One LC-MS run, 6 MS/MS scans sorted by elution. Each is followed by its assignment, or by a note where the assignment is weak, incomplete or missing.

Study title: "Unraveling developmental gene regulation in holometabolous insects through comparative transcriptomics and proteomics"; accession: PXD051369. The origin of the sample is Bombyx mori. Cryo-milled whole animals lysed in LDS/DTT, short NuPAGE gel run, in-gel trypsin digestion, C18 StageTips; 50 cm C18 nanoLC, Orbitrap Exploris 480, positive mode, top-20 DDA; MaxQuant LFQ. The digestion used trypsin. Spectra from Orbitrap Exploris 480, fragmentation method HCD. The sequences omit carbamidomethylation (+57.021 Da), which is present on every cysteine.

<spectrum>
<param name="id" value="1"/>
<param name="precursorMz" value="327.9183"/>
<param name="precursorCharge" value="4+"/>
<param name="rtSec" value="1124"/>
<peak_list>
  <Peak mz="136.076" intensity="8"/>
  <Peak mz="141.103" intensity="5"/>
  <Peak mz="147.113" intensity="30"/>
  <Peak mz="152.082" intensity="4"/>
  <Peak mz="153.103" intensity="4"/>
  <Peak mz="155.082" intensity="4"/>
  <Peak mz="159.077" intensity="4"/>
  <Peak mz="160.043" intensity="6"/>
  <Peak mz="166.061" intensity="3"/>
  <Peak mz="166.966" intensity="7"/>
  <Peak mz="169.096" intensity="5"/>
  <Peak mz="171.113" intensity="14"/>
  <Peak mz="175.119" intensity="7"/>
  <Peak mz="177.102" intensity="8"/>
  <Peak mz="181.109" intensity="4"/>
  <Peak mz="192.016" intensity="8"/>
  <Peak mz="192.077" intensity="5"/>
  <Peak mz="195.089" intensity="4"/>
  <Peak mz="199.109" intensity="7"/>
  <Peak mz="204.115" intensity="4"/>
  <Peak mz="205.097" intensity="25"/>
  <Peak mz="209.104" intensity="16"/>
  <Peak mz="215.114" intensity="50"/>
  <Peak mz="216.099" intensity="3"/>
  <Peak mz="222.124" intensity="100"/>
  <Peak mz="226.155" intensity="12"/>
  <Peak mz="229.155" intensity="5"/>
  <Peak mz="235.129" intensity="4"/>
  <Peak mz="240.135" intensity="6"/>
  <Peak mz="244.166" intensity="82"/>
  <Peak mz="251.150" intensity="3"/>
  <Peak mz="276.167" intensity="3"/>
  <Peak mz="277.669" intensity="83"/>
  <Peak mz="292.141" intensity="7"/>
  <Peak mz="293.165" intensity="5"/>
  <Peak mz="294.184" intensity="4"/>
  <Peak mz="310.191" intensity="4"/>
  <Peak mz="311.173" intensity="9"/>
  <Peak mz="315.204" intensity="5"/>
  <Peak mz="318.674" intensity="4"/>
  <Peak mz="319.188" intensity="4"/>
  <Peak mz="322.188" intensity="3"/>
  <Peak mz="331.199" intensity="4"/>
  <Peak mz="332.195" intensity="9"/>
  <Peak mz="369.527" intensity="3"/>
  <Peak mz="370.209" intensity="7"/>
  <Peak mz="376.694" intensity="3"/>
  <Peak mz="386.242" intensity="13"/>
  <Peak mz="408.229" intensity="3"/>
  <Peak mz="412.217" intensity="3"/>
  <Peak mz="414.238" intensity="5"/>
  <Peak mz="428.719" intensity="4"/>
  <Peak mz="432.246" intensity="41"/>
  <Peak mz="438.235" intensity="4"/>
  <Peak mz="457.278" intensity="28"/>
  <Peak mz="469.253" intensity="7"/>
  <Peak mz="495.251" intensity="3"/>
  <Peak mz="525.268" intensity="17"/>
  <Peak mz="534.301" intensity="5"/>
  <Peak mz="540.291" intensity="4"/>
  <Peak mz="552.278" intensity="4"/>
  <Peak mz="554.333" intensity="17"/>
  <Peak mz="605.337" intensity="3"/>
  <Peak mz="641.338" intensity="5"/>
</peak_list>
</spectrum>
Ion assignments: 147.113 (y1), 235.129 (y4 2+), 332.195 (y3), 369.527 (y10 3+), 428.719 (y8 2+), 469.253 (y4), 540.291 (y5), 641.338 (y6)
Best match: MAHISQTAHGQK
Conf.: good, 90%
Mods: none
Molecular formula: C54H89N19O17S
Theoretical neutral mass: 1307.6405 Da
Precursor mass error: +2.8 ppm
Intensity explained: 8%
Protein's organism: Bombyx mori
Measured neutral mass: 1307.644 Da
Order not fixed by the main ion series: M1-A2, H3-I4, S5-Q6, G10-Q11
Probably mixed in: TPAAAPK [z=2] - 199.109 (b2), 244.166 (y2), 315.204 (y3), 386.242 (y4), 412.217 (b5), 457.278 (y5), 554.333 (y6)

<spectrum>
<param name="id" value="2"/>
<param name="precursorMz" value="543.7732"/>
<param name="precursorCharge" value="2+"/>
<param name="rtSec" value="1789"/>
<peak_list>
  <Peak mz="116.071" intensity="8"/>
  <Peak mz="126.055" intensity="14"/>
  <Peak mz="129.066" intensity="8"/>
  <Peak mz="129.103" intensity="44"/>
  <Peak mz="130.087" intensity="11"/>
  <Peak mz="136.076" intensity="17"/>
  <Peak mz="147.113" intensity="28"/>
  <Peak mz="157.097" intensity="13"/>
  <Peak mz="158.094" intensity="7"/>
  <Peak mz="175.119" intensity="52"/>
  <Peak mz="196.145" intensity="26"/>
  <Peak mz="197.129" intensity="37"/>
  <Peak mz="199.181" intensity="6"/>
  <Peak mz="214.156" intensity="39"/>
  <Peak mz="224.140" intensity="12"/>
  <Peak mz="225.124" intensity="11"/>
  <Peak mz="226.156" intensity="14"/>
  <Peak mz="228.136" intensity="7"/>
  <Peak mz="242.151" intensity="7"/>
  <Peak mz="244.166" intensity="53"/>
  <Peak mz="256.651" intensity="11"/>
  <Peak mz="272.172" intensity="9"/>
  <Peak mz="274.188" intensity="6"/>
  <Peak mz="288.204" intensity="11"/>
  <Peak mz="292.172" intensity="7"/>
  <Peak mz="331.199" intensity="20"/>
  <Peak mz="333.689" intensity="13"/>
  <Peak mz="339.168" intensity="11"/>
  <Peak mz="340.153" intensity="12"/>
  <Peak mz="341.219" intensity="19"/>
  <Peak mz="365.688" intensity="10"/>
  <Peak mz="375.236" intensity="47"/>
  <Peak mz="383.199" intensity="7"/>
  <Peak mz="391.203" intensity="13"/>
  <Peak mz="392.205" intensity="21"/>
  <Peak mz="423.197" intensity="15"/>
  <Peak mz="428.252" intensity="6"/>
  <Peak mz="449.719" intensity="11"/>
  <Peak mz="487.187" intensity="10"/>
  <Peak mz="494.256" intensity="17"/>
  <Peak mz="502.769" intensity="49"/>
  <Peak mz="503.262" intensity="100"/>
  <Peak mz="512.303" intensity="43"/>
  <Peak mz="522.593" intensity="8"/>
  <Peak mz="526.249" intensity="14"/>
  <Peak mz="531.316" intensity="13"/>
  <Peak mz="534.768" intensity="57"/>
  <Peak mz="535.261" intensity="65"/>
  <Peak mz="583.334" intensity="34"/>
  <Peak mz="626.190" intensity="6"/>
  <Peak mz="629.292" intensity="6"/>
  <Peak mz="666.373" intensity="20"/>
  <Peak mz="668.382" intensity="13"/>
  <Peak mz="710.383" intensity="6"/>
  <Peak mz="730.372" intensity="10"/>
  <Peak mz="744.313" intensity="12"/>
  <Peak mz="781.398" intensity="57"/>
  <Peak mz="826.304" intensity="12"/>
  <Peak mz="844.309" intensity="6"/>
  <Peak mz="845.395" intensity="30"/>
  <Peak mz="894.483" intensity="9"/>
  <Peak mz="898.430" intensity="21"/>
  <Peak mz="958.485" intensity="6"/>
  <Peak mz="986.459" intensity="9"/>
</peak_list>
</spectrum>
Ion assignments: 158.094 (y1-NH3), 175.119 (y1), 214.156 (a2), 224.140 (b2-H2O), 225.124 (b2-NH3), 242.151 (b2), 256.651 (y4 2+), 288.204 (y2), 292.172 (y5 2+), 333.689 (y6-CH4SO 2+), 339.168 (b3-H2O), 340.153 (b3-NH3), 365.688 (y6 2+), 375.236 (y3), 391.203 (y7-CH4SO 2+), 423.197 (y7 2+), 487.187 (b4-NH3), 534.768 (p-H2O 2+), 535.261 (p-NH3 2+), 583.334 (y5), 666.373 (y6-CH4SO), 730.372 (y6), 781.398 (y7-CH4SO), 845.395 (y7), 894.483 (y8-CH4SO), 958.485 (y8)
Best match: QLDM[+15.9949]AHSLR
Conf.: firm, 99%
Mods: oxidation on M4
Molecular formula: C44H75N15O15S
Theoretical neutral mass: 1085.5288 Da
Precursor mass error: +2.8 ppm
Intensity explained: 44%
Protein's organism: Bombyx mori
Measured neutral mass: 1085.532 Da
Order not fixed by the main ion series: none

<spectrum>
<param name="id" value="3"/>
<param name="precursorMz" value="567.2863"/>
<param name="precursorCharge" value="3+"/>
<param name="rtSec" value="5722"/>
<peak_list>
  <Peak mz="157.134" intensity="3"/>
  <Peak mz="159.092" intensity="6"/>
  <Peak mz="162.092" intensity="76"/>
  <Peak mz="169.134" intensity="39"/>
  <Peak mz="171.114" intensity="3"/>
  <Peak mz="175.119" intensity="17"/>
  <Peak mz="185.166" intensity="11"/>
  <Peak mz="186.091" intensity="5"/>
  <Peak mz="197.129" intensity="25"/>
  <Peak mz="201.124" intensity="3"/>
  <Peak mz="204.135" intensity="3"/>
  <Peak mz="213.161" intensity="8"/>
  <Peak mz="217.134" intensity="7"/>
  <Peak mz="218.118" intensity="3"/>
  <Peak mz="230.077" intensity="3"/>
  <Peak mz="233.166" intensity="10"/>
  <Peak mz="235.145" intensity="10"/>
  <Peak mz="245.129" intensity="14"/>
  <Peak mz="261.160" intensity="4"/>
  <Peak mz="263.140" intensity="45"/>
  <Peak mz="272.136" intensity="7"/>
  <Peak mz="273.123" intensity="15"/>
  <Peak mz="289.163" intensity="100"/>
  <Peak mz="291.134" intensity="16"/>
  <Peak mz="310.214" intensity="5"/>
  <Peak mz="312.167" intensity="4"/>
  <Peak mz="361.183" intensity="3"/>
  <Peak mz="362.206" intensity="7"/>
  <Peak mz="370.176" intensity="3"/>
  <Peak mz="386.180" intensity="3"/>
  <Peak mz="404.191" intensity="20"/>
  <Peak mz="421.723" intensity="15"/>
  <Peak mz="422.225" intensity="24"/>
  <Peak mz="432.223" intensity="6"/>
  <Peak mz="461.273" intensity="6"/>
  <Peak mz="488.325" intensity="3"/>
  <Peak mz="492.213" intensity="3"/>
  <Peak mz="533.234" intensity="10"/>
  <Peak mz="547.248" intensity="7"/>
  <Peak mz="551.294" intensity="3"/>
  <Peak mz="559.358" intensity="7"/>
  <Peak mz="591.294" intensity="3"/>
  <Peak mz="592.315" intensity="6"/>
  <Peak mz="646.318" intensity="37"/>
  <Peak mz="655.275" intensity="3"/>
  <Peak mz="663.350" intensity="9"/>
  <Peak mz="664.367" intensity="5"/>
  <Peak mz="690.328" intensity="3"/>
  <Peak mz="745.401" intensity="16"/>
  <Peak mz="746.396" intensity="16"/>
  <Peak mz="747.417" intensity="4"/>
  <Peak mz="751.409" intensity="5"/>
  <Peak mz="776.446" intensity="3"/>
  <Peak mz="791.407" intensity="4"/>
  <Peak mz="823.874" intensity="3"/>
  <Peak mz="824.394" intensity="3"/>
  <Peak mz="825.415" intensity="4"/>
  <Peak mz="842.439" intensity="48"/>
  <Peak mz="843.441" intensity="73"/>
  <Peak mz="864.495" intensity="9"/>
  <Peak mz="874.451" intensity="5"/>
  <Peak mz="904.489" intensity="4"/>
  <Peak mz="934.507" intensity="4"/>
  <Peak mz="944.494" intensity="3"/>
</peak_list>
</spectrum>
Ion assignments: 204.135 (y2), 235.145 (a2), 245.129 (b2-H2O), 263.140 (b2), 362.206 (y4), 461.273 (y5), 492.213 (b4), 592.315 (y6), 655.275 (b5), 663.350 (y7)
Best match: YVNDYPTALAMVASGK
Conf.: firm, 99%
Mods: none
Molecular formula: C76H118N18O24S
Theoretical neutral mass: 1698.8287 Da
Precursor mass error: +4.9 ppm
Intensity explained: 13%
Measured neutral mass: 1698.837 Da
Order not fixed by the main ion series: Y1-V2, N3-D4, P6-L9, A13-S14, G15-K16

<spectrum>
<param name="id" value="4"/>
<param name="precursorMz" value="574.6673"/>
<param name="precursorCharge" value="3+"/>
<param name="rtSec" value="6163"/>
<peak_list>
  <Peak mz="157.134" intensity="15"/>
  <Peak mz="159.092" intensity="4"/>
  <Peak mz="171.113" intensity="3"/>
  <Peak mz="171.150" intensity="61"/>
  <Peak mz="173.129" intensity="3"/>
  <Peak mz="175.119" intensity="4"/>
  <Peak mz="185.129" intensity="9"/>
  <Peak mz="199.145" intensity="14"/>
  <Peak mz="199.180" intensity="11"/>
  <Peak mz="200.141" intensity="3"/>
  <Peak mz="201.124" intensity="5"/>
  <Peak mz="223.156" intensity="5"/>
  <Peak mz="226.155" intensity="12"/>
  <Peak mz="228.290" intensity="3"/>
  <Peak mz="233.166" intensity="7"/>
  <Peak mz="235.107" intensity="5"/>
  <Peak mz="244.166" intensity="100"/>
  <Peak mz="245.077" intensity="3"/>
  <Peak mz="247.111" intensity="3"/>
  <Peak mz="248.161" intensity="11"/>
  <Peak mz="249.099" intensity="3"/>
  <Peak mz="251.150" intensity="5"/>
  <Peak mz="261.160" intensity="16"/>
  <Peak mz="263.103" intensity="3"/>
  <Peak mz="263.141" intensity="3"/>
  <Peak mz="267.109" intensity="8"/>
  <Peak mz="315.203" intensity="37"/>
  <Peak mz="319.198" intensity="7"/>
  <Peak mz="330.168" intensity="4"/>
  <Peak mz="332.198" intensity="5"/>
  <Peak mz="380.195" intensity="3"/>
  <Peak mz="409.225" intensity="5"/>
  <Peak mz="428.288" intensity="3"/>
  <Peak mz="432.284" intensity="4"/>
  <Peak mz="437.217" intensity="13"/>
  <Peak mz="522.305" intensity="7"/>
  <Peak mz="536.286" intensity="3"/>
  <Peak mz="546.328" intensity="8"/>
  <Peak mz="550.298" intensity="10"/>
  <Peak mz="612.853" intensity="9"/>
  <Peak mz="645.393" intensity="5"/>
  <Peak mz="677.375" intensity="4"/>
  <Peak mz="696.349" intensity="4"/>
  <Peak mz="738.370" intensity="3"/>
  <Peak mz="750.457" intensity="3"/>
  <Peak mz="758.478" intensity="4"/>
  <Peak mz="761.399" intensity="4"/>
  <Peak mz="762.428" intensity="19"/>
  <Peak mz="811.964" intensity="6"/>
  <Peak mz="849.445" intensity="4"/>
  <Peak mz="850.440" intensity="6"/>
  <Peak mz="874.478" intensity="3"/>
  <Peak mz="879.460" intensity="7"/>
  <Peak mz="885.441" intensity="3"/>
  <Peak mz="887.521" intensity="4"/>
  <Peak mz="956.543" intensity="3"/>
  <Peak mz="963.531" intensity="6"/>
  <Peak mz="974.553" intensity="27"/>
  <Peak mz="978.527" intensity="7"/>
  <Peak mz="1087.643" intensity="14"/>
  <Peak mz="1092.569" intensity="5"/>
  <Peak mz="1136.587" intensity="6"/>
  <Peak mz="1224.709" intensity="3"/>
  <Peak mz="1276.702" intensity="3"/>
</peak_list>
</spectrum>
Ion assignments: 171.150 (a2), 199.145 (b2), 248.161 (y2), 319.198 (y3), 330.168 (int. ISE), 380.195 (int. IEH), 432.284 (y4), 437.217 (int. GIEH), 546.328 (y5), 612.853 (y11 2+), 645.393 (y6), 677.375 (y12 2+), 758.478 (y7), 762.428 (y14 2+), 811.964 (y15 2+), 887.521 (y8), 956.543 (y9-H2O), 974.553 (y9), 1087.643 (y10), 1224.709 (y11)
Best match: VVGIEHISELVNLATK
Conf.: firm, 99%
Mods: none
Molecular formula: C77H132N20O24
Theoretical neutral mass: 1720.9723 Da
Precursor mass error: +4.5 ppm
Intensity explained: 38%
Protein's organism: Bombyx mori
Measured neutral mass: 1720.980 Da
Order not fixed by the main ion series: G3-I4, T15-K16

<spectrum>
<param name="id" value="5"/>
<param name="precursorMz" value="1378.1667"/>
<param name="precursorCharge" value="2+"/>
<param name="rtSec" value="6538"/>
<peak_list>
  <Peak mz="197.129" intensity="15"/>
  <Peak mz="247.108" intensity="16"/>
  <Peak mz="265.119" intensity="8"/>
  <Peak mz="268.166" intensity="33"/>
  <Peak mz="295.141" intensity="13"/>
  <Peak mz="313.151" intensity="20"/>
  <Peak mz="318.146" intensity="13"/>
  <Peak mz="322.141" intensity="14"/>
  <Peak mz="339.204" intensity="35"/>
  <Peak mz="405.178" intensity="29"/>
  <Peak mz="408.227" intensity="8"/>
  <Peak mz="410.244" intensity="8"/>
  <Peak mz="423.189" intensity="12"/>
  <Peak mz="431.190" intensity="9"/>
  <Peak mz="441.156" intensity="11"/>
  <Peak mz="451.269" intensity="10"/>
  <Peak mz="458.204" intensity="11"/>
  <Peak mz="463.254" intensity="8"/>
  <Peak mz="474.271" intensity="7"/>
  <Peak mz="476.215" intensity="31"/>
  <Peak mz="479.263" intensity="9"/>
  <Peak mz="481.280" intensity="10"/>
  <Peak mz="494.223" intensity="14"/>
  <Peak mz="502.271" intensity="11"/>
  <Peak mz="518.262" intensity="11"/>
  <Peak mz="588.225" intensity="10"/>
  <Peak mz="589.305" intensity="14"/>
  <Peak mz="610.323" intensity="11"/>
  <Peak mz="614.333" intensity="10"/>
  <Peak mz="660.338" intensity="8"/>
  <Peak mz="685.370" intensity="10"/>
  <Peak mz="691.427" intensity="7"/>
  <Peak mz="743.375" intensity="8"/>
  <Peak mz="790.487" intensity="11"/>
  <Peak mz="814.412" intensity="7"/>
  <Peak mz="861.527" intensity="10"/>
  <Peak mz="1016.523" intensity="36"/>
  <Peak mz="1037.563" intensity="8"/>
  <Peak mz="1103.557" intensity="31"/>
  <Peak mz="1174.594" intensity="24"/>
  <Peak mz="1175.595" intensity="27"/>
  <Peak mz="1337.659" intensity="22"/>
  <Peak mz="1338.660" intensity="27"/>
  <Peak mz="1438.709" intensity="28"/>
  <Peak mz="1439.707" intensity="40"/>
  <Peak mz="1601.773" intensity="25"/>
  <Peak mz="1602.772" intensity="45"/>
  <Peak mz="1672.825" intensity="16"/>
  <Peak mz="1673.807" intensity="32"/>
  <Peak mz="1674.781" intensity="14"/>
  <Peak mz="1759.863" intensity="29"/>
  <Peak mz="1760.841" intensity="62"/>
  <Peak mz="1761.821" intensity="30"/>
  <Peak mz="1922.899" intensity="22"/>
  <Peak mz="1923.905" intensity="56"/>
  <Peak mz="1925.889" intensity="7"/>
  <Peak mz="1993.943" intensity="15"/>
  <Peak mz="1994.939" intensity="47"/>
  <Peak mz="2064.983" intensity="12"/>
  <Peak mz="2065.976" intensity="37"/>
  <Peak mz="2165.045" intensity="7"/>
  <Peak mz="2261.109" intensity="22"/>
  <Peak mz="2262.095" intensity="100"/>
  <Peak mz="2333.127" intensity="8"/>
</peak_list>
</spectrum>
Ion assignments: 441.156 (b4), 463.254 (y4), 588.225 (b5), 610.323 (y5), 1037.563 (y10)
Best match: DGMHFSVGQDTLTTIDAGSLVFSQTK
Conf.: tentative, 60%
Measured neutral mass: 2754.319 Da

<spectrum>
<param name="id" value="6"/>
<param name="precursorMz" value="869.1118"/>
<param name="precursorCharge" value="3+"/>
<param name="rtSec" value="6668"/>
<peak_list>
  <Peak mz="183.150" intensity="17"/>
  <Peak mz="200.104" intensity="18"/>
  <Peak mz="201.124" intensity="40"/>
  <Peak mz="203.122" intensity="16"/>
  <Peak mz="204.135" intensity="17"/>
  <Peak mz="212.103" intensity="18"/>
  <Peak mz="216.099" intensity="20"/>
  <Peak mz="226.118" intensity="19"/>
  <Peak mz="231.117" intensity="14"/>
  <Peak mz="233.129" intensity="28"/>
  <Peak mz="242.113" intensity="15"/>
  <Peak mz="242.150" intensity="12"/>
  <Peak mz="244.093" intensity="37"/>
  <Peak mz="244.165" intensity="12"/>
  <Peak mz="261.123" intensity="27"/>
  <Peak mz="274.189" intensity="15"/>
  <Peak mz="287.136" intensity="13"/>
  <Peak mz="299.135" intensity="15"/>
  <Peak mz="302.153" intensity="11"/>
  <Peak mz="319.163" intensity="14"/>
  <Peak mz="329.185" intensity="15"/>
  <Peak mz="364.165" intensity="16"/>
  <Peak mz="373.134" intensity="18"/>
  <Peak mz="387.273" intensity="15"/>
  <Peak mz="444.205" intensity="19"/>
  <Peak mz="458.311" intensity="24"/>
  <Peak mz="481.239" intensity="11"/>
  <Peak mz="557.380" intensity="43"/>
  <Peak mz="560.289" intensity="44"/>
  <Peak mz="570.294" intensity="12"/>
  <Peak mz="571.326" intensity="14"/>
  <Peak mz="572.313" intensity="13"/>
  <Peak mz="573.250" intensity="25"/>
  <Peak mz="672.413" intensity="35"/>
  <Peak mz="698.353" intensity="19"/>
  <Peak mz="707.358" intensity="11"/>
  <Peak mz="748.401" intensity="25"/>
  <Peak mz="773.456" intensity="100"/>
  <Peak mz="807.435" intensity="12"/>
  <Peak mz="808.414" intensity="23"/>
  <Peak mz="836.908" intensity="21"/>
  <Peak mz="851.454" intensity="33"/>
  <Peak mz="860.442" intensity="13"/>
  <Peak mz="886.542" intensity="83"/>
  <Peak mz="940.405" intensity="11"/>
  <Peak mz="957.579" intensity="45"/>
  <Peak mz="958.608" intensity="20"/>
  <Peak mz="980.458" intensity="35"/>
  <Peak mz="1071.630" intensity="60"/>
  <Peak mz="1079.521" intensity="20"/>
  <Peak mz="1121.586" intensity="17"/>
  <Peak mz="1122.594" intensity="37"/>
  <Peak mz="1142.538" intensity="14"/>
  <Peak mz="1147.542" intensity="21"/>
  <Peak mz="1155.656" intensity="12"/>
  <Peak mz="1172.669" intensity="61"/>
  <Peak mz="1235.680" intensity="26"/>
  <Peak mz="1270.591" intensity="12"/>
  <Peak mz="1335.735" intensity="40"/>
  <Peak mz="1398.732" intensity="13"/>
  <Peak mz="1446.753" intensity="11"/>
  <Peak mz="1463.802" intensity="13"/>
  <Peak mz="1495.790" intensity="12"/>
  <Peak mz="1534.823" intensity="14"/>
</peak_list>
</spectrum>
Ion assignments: 200.104 (int. AQ), 201.124 (b2), 212.103 (int. PN), 216.099 (int. TN), 242.150 (int. LQ), 244.093 (int. QD), 274.189 (y2), 287.136 (int. TNA), 299.135 (int. PNS), 329.185 (b3), 387.273 (y3), 458.311 (y4), 557.380 (y5), 570.294 (int. PNSSLA), 573.250 (b5), 672.413 (y6), 773.456 (y7), 886.542 (y8), 940.405 (b9-H2O), 957.579 (y9), 1071.630 (y10), 1142.538 (b11), 1172.669 (y11), 1270.591 (b12), 1335.735 (y12), 1446.753 (y13-NH3), 1463.802 (y13), 1534.823 (y14)
Best match: SLQDEPNSSLAQYTNALTDVALVR
Conf.: firm, 99%
Mods: none
Molecular formula: C111H181N31O41
Theoretical neutral mass: 2604.3031 Da
Precursor mass error: +4.0 ppm
Intensity explained: 54%
Protein's organism: Bombyx mori
Measured neutral mass: 2604.314 Da
Order not fixed by the main ion series: S1-L2, D4-E5, P6-L10, V23-R24